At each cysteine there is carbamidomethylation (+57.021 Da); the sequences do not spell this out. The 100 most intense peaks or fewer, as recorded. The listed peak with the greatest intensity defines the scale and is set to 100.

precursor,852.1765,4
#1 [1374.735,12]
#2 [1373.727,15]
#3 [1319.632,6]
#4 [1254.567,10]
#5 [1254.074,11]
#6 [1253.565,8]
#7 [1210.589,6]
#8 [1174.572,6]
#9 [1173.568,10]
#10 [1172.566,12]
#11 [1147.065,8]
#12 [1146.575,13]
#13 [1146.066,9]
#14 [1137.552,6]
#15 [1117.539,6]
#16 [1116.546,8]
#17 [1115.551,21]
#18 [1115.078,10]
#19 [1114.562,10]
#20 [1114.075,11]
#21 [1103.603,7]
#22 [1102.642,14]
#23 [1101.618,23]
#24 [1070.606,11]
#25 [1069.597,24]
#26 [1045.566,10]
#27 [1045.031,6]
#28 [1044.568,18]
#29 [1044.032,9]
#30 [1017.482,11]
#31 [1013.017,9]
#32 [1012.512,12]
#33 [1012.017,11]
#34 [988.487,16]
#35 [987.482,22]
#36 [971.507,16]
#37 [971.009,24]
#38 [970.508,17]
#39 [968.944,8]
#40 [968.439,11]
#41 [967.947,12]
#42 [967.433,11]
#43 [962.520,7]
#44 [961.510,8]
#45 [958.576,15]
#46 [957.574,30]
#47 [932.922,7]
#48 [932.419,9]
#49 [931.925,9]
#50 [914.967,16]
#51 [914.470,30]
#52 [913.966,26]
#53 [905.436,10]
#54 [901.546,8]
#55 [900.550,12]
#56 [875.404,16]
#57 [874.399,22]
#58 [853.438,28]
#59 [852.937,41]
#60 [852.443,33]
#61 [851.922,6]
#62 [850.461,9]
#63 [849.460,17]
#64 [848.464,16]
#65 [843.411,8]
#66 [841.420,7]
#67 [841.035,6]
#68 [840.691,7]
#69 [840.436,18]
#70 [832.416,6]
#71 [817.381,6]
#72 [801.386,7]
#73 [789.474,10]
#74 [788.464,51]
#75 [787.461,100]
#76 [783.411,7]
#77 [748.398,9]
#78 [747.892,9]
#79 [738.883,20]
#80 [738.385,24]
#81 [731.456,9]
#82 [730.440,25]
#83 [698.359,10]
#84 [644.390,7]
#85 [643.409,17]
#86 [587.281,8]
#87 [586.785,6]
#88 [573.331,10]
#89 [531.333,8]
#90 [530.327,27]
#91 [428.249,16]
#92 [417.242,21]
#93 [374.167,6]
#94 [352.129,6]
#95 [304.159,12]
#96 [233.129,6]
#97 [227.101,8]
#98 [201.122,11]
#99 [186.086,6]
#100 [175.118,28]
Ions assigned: none
Sequence: none found
Measured neutral mass: 3404.677 Da

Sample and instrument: Protein cleavage by trypsin. Instrument for these spectra: Q Exactive.